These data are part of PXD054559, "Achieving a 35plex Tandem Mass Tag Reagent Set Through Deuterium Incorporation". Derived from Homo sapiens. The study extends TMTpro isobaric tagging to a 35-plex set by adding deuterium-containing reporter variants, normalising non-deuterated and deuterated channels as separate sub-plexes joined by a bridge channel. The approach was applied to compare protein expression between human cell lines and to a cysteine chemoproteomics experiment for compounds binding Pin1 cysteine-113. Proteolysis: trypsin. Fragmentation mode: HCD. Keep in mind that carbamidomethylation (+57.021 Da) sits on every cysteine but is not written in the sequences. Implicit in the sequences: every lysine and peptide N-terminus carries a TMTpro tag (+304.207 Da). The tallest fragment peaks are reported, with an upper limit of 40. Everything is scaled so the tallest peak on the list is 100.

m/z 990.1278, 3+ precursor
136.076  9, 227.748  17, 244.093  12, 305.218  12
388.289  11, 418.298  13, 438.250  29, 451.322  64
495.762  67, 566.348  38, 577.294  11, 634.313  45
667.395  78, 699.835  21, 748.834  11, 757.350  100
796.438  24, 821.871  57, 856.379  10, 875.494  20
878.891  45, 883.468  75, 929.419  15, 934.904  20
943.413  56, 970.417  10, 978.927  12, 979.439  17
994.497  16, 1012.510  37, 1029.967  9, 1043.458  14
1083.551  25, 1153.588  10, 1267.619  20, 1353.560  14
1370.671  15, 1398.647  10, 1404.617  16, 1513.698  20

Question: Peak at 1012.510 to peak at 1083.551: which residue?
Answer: Spacing 71.041 -> alanine (A), residue mass 71.037.

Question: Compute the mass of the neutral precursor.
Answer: Mass (neutral) 2967.362 Da, computed as (m/z − 1.00728) × 3.

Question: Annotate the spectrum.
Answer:
451.322 y1 +K
566.348 y2 +D
667.395 y3 +T
796.438 y4 +E
883.468 y5 +S
1012.510 y6 +E
1083.551 y7 +A
418.298 b1 +L
875.494 b5
438.250 b5^2
495.762 b6^2 +D
1153.588 b7 +Y
577.294 b7^2
1267.619 b8 +N
634.313 b8^2
699.835 b9^2 +M
1513.698 b10 +D
757.350 b10^2
821.871 b11^2 +E
878.891 b12^2 +N
943.413 b13^2 +E
978.927 b14^2 +A
1043.458 b15^2 +E
994.497 y6-H2O
748.834 b10-NH3^2
934.904 b13-NH3^2
970.417 b14-NH3^2
244.093 internal-EN
136.076 Y immonium

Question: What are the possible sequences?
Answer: LRGEDDYNMDENEAESETDK
How sure: 0.99

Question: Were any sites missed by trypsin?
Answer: 1 left uncut: after R2.